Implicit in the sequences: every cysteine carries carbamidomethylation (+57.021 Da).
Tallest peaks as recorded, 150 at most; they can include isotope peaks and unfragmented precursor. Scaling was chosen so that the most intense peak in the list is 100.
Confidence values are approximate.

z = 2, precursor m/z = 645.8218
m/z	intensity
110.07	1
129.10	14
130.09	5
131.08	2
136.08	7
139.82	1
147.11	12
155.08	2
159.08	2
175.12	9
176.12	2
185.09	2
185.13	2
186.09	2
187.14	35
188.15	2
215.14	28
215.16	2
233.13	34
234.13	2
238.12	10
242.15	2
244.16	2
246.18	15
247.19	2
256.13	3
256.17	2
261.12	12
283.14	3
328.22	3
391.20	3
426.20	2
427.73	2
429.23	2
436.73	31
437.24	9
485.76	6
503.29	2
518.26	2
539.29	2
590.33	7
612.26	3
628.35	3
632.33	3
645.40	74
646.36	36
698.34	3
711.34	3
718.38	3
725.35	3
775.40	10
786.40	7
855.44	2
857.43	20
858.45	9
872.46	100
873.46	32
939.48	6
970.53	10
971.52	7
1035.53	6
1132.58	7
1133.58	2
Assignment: ASPYPGQSSLQR
Confidence: 0.90
PTMs: none
Formula: C55H87N17O19
Share of listed intensity explained: 48%
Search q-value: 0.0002
Source protein: Purple acid phosphatase (LOC101267604, A0A3Q7GFN0)
Position in protein: 276-287
Observed mass: 1289.629 Da
Interpreted peaks:
  131.08 a(2)
  136.08 Y immonium
  155.08 internal PG
  159.08 b(2)
  175.12 y(1)
  176.12 y(1) M+1
  185.09 internal SP
  186.09 internal GQ
  233.13 internal PY-CO
  234.13 internal PY-CO M+1
  238.12 b(3)-H2O
  242.15 internal LQ
  256.13 b(3)
  261.12 internal PY
  283.14 internal PGQ
  427.73 y(8)-H2O 2+
  436.73 y(8) 2+
  437.24 y(8) 2+ M+1
  503.29 y(4)
  518.26 y(9) 2+
  590.33 y(5)
  718.38 y(6)
  775.40 y(7)
  872.46 y(8)
  873.46 y(8) M+1
  1035.53 y(9)
  1132.58 y(10)
  1133.58 y(10) M+1

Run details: Sample from Solanum lycopersicum. Recorded for this sample: strain: Micro-Tom; material: stamens from 10 mm floral buds. Digestion enzyme: trypsin. MS/MS acquired on Q Exactive.